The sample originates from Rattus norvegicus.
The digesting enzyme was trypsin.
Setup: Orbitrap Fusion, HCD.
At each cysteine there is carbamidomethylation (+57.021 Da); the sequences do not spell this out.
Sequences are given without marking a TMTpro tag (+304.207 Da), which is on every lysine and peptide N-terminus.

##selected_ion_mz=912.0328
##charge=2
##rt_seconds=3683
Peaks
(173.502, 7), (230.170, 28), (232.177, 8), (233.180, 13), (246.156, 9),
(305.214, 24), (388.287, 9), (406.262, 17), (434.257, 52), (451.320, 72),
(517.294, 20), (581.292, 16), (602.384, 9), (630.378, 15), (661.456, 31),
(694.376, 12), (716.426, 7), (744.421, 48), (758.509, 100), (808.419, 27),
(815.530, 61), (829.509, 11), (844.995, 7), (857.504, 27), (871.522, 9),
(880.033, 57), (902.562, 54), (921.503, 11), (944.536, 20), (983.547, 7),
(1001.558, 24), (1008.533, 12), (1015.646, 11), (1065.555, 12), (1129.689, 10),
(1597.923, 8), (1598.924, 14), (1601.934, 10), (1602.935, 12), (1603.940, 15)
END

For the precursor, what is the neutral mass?
Applying (m/z − 1.00728) × 2 yields 1822.051 Da.

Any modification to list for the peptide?
Yes, it carries oxidation on M2.

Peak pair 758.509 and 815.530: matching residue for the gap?
gap=57.021; residue=glycine (G); residue mass=57.021

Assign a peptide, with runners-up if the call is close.
EM(+15.99)LNISGPPLK (confident, 99%)

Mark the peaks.
305.214 [intact tag], 406.262 [a1], 434.257 [b1], 451.320 [y1], 517.294 [b2-CH4SO], 581.292 [b2], 630.378 [b3-CH4SO], 661.456 [y3], 694.376 [b3], 744.421 [b4-CH4SO], 758.509 [y4], 808.419 [b4], 815.530 [y5], 857.504 [b5-CH4SO], 880.033 [p-CH4SO^2+], 902.562 [y6], 921.503 [b5], 944.536 [b6-CH4SO], 1001.558 [b7-CH4SO], 1008.533 [b6], 1015.646 [y7], 1065.555 [b7], 1129.689 [y8]

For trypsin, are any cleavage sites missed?
None.

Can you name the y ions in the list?
y1, y3, y4, y5, y6, y7 and y8.